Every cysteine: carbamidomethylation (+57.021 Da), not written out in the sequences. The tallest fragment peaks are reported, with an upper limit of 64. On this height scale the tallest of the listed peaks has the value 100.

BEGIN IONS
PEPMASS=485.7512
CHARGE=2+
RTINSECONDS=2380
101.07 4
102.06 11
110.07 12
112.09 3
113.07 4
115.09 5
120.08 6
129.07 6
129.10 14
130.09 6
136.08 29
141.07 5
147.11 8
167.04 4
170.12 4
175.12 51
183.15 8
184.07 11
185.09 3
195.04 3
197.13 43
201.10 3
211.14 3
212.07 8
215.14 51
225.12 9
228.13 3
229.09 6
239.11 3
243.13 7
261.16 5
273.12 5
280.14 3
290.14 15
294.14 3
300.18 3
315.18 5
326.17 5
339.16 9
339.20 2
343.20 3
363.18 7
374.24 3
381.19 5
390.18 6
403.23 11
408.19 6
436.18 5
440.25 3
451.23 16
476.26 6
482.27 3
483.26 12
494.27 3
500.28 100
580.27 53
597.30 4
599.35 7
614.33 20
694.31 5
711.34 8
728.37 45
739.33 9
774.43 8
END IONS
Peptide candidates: {"ELNNPLDR": 0.99}
Elemental formula: C40H67N13O15; Cleavages seen: 6 of 7; Measured neutral mass: 969.488 Da; Residues whose order the peaks leave open: E1-L2
Fragment annotation: 500.28 [y4]; 215.14 [a2]; 175.12 [y1]; 728.37 [y6]; 614.33 [y5]; 290.14 [y2]; 483.26 [y4-NH3]; 102.06 [a1]; 403.23 [y3]; 225.12 [b2-H2O]; 339.16 [b3-H2O]; 711.34 [y6-NH3]; 183.15 [int PL-CO]; 243.13 [b2]; 229.09 [int NN]; 273.12 [y2-NH3]; 326.17 [int PLD]; 597.30 [y5-NH3]; 211.14 [int PL]; 112.09 [imm. R-NH3]; 228.13 [int LN]; 201.10 [int NN-CO]; 482.27 [y4-H2O]
Probable second peptide in the scan: AAHTILYSPQLNK/3 at m/z 485.94, with 147.11 [y1]; 261.16 [y2]; 280.14 [b3]; 374.24 [y3]; 381.19 [b4]; 494.27 [b5]; 599.35 [y5]

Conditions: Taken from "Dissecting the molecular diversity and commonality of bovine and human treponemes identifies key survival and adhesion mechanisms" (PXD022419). Experimental condition: material: cell pellet. The peptides result from digestion with trypsin. Mass spectrometer: Q Exactive.